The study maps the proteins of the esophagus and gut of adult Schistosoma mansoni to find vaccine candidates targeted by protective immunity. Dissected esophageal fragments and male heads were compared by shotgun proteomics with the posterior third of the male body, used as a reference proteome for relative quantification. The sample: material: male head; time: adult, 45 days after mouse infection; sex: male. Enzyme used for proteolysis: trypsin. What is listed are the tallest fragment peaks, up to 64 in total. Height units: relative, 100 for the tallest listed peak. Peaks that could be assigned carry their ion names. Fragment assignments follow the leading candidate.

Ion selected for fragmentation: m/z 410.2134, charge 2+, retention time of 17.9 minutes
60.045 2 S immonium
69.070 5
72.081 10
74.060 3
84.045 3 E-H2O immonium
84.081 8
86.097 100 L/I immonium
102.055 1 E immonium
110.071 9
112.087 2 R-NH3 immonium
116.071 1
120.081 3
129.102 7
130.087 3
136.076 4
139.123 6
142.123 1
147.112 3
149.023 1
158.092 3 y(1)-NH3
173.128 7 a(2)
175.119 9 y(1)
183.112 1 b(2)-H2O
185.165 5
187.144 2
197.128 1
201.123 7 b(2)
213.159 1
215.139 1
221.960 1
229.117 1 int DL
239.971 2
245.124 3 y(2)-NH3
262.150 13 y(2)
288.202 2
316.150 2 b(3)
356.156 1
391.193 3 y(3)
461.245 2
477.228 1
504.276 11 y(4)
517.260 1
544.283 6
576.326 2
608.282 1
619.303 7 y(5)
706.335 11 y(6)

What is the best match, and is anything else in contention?
ISDLESR
Match confidence: 99%